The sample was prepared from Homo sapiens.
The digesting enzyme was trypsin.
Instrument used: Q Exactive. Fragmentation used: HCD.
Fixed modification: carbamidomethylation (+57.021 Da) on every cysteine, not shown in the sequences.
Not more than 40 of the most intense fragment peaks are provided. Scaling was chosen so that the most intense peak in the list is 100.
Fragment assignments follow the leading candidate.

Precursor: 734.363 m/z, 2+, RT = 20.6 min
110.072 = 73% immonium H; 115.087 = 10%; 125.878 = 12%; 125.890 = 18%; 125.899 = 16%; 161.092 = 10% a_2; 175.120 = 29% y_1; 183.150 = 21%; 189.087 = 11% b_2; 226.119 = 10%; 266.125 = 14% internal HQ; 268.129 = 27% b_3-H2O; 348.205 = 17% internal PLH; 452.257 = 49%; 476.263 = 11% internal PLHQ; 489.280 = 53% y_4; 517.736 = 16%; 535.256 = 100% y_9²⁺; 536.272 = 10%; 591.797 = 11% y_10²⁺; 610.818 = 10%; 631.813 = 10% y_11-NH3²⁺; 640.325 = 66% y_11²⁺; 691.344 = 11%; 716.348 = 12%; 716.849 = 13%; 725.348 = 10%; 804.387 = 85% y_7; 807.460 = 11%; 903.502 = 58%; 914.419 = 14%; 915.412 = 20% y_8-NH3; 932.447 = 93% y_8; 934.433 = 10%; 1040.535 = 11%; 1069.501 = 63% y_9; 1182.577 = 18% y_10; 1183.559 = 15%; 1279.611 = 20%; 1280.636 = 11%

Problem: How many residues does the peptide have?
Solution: 13 residues long.

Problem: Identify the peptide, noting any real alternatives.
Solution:
  STPLHQAEDSQVR (almost certain)

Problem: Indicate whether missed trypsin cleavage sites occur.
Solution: Missed cleavages: none.

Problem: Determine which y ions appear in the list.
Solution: y1, y4, y7, y8, y9, y10 and y11.